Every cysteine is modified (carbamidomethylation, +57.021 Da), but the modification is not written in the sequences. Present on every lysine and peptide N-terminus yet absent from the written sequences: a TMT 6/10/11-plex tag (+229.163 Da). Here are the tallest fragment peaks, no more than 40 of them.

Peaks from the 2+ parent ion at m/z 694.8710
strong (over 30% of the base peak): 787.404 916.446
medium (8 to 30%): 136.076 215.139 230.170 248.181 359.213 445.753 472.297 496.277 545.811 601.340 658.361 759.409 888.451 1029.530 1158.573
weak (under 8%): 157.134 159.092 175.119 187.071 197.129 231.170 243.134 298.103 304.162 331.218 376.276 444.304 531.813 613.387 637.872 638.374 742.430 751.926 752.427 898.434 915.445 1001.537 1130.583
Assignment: EIEGEEIEIV
Conf.: very strong
Modifications: only the fixed ones
Chemical formula: C58[13C]4H102N11[15N]O23
Theoretical neutral mass: 1387.7285 Da
Error: -0.8 ppm
Matched intensity: 69%
Backbone bonds with an ion: 8 of 9
Protein match: Heterogeneous nuclear ribonucleoprotein R (HNRNPR, O43390)
Location: 398-407
Species: Homo sapiens
Measured neutral mass: 1387.727 Da
Specificity: one end was not made by the enzyme
Peak identities: b6 916.446; b5 787.404; b3 601.340; b7 1029.530; a6 888.451; b8 1158.573; b4 658.361; b1 359.213; b2 472.297; intact tag 230.170; int(IE-CO) 215.139; a5 759.409; y2 231.170; int(IE) 243.134; a7 1001.537; int(EG) 187.071; a1 331.218; a2 444.304; b6-H2O 898.434; a8 1130.583

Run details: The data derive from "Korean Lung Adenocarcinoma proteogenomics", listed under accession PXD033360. Biological source: Homo sapiens. Sample conditions: material: lung tissue; clinical group: never-smoker lung adenocarcinoma without EGFR or ALK alteration; extract: tryptic peptides, high-pH reversed-phase fraction, global proteome; fraction: 20. Digestion: trypsin. How were the spectra acquired? On Q Exactive, using HCD.